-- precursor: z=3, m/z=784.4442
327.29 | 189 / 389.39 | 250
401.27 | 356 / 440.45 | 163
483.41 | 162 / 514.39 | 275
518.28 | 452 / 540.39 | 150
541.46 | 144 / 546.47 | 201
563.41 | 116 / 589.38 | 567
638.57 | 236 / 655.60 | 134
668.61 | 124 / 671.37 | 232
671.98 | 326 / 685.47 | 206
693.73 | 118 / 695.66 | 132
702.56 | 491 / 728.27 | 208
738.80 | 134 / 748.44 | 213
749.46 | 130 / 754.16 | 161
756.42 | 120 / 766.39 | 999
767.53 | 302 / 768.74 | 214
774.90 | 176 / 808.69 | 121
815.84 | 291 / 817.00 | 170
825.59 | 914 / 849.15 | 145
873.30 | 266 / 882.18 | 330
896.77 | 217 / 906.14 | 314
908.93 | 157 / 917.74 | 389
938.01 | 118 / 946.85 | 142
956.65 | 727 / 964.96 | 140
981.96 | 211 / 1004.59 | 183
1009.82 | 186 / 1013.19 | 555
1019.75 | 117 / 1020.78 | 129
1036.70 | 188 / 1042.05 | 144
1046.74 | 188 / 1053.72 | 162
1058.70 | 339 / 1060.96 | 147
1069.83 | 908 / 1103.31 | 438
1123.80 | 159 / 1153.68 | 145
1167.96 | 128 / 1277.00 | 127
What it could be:
1) [+57.0215]-GVIITGGGALLNGLDQLLAEELK | more likely than not, 65%
Neutral mass: 2350.311 Da
Fragment annotation: y(3) 389.39, y(4) 518.28, y(5) 589.38, y(6) 702.56, y(9) 1058.70, y(12)^2+ 671.98, y(16)^2+ 849.15, y(18)^2+ 906.14, y(19)^2+ 956.65, y(20)^2+ 1013.19, y(21)^2+ 1069.83, b(3) 327.29, b(4) 440.45, b(7) 655.60, b(10) 896.77, b(11) 1009.82, b(12) 1123.80, b(17)^2+ 825.59, b(18)^2+ 882.18, b(19)^2+ 917.74, b(21)^2+ 1046.74, b(22)^2+ 1103.31, y(6)-NH3 685.47, y(10)-H2O 1153.68, b(18)-H2O^2+ 873.30

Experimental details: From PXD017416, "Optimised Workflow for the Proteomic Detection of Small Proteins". The specimen is from Bacillus subtilis subsp. subtilis str. 168. Conditions of this sample: strain: 168 trp+; material: cells; extract: trypsin digest; method: LTQ Orbitrap Elite, CID. The digest was prepared with trypsin. MS2 fragmentation method: CID. The fragment scans are low resolution (about ±0.5 m/z).